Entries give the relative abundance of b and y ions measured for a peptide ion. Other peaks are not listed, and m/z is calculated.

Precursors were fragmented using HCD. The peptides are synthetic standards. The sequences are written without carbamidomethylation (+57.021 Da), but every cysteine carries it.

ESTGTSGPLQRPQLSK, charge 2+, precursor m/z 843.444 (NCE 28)
    147.113   0.181 "y1"
    217.082   0.051 "b2"
    234.145   0.398 "y2"
    347.229   0.262 "y3"
    476.199   0.031 "b5"
    533.822   0.100 "y9^2+"
    562.333   0.192 "y10^2+"
    563.231   0.030 "b6"
    572.340   0.433 "y5"
    605.849   0.368 "y11^2+"
    656.373   0.272 "y12^2+"
    670.334   0.031 "b13^2+"
    684.883   0.527 "y13^2+"
    726.876   0.189 "b14^2+"
    728.441   0.490 "y6"
    735.407   0.606 "y14^2+"
    770.392   0.145 "b15^2+"
    778.923   0.417 "y15^2+"
    856.500   0.318 "y7"
    969.584   0.094 "y8"
    1066.637   0.731 "y9"
    1114.549   0.384 "b11"
    1123.658   1.000 "y10"
    1210.690   0.970 "y11"
    1311.738   0.247 "y12"
    1339.660   0.157 "b13"
    1368.759   0.234 "y13"
    1452.744   0.209 "b14"
    1539.776   0.109 "b15"

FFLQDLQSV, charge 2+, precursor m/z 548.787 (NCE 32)
    118.086   0.347 "y1"
    205.118   1.000 "y2"
    295.144   0.509 "b2"
    333.177   0.050 "y3"
    408.228   0.132 "b3"
    536.287   0.092 "b4"
    651.314   0.370 "b5"
    764.398   0.123 "b6"

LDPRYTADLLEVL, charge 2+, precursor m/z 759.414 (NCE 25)
    132.102   0.119 "y1"
    229.118   0.195 "b2"
    231.170   0.539 "y2"
    360.213   0.072 "y3"
    409.214   0.032 "b7^2+"
    466.727   0.130 "b8^2+"
    473.297   0.026 "y4"
    482.272   0.021 "b4"
    523.269   0.602 "b9^2+"
    579.811   0.620 "b10^2+"
    586.381   0.009 "y5"
    644.333   1.000 "b11^2+"
    645.359   0.048 "y11^2+"
    693.867   0.133 "b12^2+"
    746.383   0.033 "b6"
    817.420   0.256 "b7"
    932.447   0.241 "b8"
    1045.531   0.611 "b9"
    1158.615   0.317 "b10"
    1287.658   0.713 "b11"
    1289.710   0.030 "y11"
    1386.726   0.030 "b12"

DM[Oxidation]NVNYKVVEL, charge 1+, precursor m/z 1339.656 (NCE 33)
    263.070   0.655 "b2"
    360.213   0.043 "y3"
    377.113   0.835 "b3"
    476.181   1.000 "b4"
    587.376   0.650 "y5"
    590.224   0.458 "b5"
    750.440   0.223 "y6"
    753.287   0.957 "b6"
    864.483   0.100 "y7"
    881.382   0.143 "b7"
    980.451   0.831 "b8"
    1077.594   0.035 "y9"
    1079.519   0.324 "b9"
    1208.562   0.079 "b10"
    1224.629   0.034 "y10"

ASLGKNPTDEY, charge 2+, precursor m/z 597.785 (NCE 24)
    159.076   0.411 "b2"
    182.081   1.000 "y1"
    272.160   0.056 "b3"
    311.124   0.208 "y2"
    329.182   0.101 "b4"
    334.690   0.008 "b7^2+"
    385.214   0.032 "b8^2+"
    426.151   0.131 "y3"
    442.727   0.173 "b9^2+"
    457.277   0.131 "b5"
    462.209   0.007 "y8^2+"
    507.249   0.330 "b10^2+"
    518.751   0.760 "y9^2+"
    527.198   0.023 "y4"
    562.267   0.108 "y10^2+"
    571.320   0.267 "b6"
    624.251   0.278 "y5"
    668.373   0.019 "b7"
    738.294   0.077 "y6"
    769.420   0.154 "b8"
    866.389   0.089 "y7"
    884.447   0.280 "b9"
    923.411   0.578 "y8"
    1013.490   0.294 "b10"
    1036.495   0.185 "y9"
    1123.527   0.022 "y10"

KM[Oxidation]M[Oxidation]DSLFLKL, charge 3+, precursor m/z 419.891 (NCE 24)
    132.102   0.122 "y1"
    212.090   0.026 "b3^2+"
    260.197   0.455 "y2"
    260.678   0.235 "y4^2+"
    269.604   0.068 "b4^2+"
    313.120   0.289 "b5^2+"
    317.220   0.043 "y5^2+"
    373.281   0.313 "y3"
    423.173   0.030 "b3"
    520.349   1.000 "y4"
    538.200   0.125 "b4"
    625.232   0.671 "b5"
    633.433   0.186 "y5"
    738.316   0.228 "b6"

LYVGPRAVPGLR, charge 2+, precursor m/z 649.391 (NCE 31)
    175.119   1.000 "y1"
    277.155   0.765 "b2"
    288.203   0.019 "y2"
    376.223   0.076 "b3"
    433.272   0.030 "y8^2+"
    442.277   0.390 "y4"
    461.783   0.088 "y9^2+"
    505.793   0.017 "b10^2+"
    511.317   0.118 "y10^2+"
    541.346   0.101 "y5"
    592.849   0.089 "y11^2+"
    612.383   0.170 "y6"
    686.398   0.076 "b6"
    757.436   0.040 "b7"
    856.504   0.464 "b8"
    922.558   0.027 "y9"
    1010.578   0.224 "b10"
    1123.662   0.470 "b11"

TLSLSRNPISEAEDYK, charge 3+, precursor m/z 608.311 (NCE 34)
    147.113   0.405 "y1"
    215.139   0.366 "b2"
    302.171   0.051 "b3"
    310.176   0.571 "y2"
    386.719   0.043 "b7^2+"
    425.203   0.145 "y3"
    435.246   0.033 "b8^2+"
    554.246   0.075 "y4"
    625.283   0.151 "y5"
    661.323   0.023 "y11^2+"
    699.865   0.014 "b13^2+"
    704.839   0.104 "y12^2+"
    754.325   0.044 "y6"
    761.381   0.117 "y13^2+"
    772.431   0.321 "b7"
    804.897   1.000 "y14^2+"
    841.357   0.472 "y7"
    861.439   0.040 "y15^2+"
    1051.494   0.060 "y9"
    1269.680   0.015 "b12"

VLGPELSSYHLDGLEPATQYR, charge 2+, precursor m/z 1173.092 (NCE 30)
    175.119   0.131 "y1"
    270.181   0.060 "b3"
    338.182   0.074 "y2"
    466.241   0.108 "y3"
    496.277   0.069 "b5"
    567.289   0.077 "y4"
    609.361   0.092 "b6"
    700.352   0.073 "y12^2+"
    735.378   1.000 "y6"
    825.400   0.059 "y14^2+"
    864.421   0.269 "y7"
    868.916   0.096 "y15^2+"
    925.458   0.119 "y16^2+"
    946.488   0.047 "b9"
    977.505   0.071 "y8"
    1034.526   0.639 "y9"
    1038.505   0.238 "y18^2+"
    1067.016   0.795 "y19^2+"
    1083.547   0.209 "b10"
    1123.558   0.153 "y20^2+"
    1149.553   0.474 "y10"
    1196.631   0.156 "b11"
    1262.638   0.468 "y11"
    1311.658   0.174 "b12"
    1368.679   0.048 "b13"
    1399.696   0.539 "y12"
    1481.763   0.096 "b14"
    1562.760   0.126 "y13"
    1610.806   0.221 "b15"
    1649.792   0.166 "y14"
    1736.824   0.194 "y15"

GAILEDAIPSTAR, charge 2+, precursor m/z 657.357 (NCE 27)
    175.119   0.015 "y1"
    242.150   0.349 "b3"
    246.156   0.008 "y2"
    355.234   0.101 "b4"
    434.236   0.020 "y4"
    484.277   0.059 "b5"
    531.289   1.000 "y5"
    536.785   0.021 "y10^2+"
    593.327   0.017 "y11^2+"
    599.304   0.033 "b6"
    644.373   0.200 "y6"
    670.341   0.177 "b7"
    715.410   0.168 "y7"
    783.425   0.093 "b8"
    830.437   0.422 "y8"
    959.479   0.476 "y9"
    1072.563   0.205 "y10"

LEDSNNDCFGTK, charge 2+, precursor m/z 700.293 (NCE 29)
    147.113   0.318 "y1"
    243.134   0.684 "b2"
    305.182   0.306 "y3"
    358.161   0.424 "b3"
    452.250   0.246 "y4"
    612.281   0.195 "y5"
    643.751   0.137 "y11^2+"
    727.308   0.278 "y6"
    955.394   0.283 "y8"
    1042.426   0.325 "y9"
    1157.453   1.000 "y10"
    1286.495   0.202 "y11"

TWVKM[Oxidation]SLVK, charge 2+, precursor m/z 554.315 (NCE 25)
    147.113   0.317 "y1"
    246.181   0.116 "y2"
    288.134   0.946 "b2"
    359.265   0.013 "y3"
    361.217   0.013 "y6^2+"
    375.186   0.010 "b6^2+"
    387.203   0.141 "b3"
    410.752   0.191 "y7^2+"
    431.728   0.025 "b7^2+"
    446.297   0.047 "y4"
    481.262   0.015 "b8^2+"
    503.791   0.235 "y8^2+"
    515.298   0.018 "b4"
    593.333   0.158 "y5"
    662.333   0.018 "b5"
    721.428   0.507 "y6"
    749.365   0.033 "b6"
    820.496   1.000 "y7"
    862.449   0.118 "b7"
    961.518   0.184 "b8"
    1006.575   0.009 "y8"

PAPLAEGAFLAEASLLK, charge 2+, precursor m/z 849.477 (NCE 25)
    147.113   0.056 "y1"
    169.097   0.050 "b2"
    260.197   0.030 "y2"
    266.150   0.016 "b3"
    373.281   0.018 "y3"
    379.234   0.041 "b4"
    450.271   0.096 "b5"
    531.350   0.019 "y5"
    579.314   0.094 "b6"
    636.335   0.021 "b7"
    660.393   0.036 "y6"
    707.372   0.062 "b8"
    731.430   0.043 "y7"
    765.432   1.000 "y15^2+"
    800.951   0.087 "y16^2+"
    854.441   0.040 "b9"
    967.525   0.034 "b10"
    991.582   0.072 "y9"
    1038.562   0.028 "b11"
    1062.619   0.024 "y10"
    1119.641   0.101 "y11"
    1248.683   0.089 "y12"
    1319.721   0.077 "y13"
    1529.857   0.044 "y15"

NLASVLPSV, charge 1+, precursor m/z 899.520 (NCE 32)
    205.118   0.071 "y2"
    228.134   0.953 "b2"
    299.171   0.647 "b3"
    302.171   1.000 "y3"
    386.203   0.444 "b4"
    415.255   0.498 "y4"
    485.272   0.354 "b5"
    598.356   0.225 "b6"